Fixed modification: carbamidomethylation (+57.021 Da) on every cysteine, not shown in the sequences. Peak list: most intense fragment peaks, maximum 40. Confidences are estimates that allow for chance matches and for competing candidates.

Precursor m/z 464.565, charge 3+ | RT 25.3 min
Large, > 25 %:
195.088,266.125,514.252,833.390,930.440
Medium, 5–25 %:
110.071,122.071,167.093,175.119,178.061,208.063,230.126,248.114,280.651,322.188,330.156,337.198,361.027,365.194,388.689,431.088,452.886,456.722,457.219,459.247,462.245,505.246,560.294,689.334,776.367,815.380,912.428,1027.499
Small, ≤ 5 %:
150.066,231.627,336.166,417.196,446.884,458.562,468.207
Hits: {"GHAVPPGSETHFR": "high"}
Elemental formula: C61H90N20O18 | Calculated mass: 1390.6742 Da | Bond coverage: 11 of 12 | Taxon: Homo sapiens | Observed mass: 1390.673 Da
Annotated peaks: y1 +R = 175.12, y2 +F = 322.19, y3 +H = 459.25, y3++ = 230.13, y4 +T = 560.29, y4++ = 280.65, y5 +E = 689.33, y6 +S = 776.37, y6++ = 388.69, y7 +G = 833.39, y7++ = 417.20, y8 +P = 930.44, y9 +P = 1027.50, y9++ = 514.25, b2 +GH = 195.09, b3 +A = 266.13, b4 +V = 365.19, b5 +P = 462.25, b5++ = 231.63, y5-H2O++ = 336.17, y7-H2O = 815.38, y8-H2O = 912.43, y8-H2O++ = 456.72, y9-H2O++ = 505.25, b3-H2O = 248.11, a2 = 167.09, a4 = 337.20, precursor-H2O+++ = 458.56, PPGSE internal = 468.21, imm H = 110.07

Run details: Origin (species): Homo sapiens. Spectra were acquired by HCD fragmentation.